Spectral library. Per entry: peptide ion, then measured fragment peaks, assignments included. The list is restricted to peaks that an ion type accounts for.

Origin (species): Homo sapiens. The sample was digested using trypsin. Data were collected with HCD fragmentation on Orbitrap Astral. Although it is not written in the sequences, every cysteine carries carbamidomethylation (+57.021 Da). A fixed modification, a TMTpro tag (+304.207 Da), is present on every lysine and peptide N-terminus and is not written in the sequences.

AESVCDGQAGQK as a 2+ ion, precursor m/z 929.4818
451.319;1.000 <y1+>
691.399;0.827 <b4+>
579.375;0.488 <y2+>
592.328;0.432 <b3+>
461.142;0.351 <internal-CDGQ>
376.259;0.296 <b1+>
966.450;0.278 <b6+>
636.401;0.266 <y3+>
851.419;0.261 <b5+>
Assignment confidence: secure